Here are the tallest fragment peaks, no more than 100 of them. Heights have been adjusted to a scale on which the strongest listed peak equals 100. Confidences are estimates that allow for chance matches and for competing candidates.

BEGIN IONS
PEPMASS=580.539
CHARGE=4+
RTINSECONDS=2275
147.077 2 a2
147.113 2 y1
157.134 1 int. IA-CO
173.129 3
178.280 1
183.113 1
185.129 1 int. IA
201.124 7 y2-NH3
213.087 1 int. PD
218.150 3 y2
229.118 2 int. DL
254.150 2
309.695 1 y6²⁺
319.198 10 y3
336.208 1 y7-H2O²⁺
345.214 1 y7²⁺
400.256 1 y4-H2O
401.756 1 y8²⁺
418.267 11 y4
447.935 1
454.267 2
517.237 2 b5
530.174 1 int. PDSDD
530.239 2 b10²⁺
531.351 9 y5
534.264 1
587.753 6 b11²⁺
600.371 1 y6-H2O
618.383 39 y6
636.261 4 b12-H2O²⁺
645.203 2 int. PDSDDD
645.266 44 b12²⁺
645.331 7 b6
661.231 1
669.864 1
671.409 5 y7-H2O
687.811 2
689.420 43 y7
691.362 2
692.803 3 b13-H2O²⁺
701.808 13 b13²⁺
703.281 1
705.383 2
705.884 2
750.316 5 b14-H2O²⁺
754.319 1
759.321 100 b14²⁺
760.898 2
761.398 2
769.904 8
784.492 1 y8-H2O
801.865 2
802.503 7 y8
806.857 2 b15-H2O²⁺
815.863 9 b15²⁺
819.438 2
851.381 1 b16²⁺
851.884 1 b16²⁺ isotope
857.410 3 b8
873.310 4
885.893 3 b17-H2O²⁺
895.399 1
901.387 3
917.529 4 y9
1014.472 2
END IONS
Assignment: SSGREKPDSDDDLDIASLVTAK
Posterior probability: 99%
Modifications: none; Elemental formula: C95H159N27O40; Calculated monoisotopic mass: 2318.1238 Da; Matched intensity: 88%; Cleavages seen: 15 of 21; Protein match: Leucine zipper protein 1 (LUZP1, Q86V48); Position in protein: 651-672; Species: Homo sapiens; Stretches of unproven order: S1-E5, P7-D8, S9-D10

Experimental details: Species in the dataset: Homo sapiens and Mus musculus. The sample: genotype: JMJD5 catalytically dead mutant. The peptides result from digestion with trypsin. Spectra were acquired by HCD fragmentation; the instrument was Orbitrap Fusion Lumos.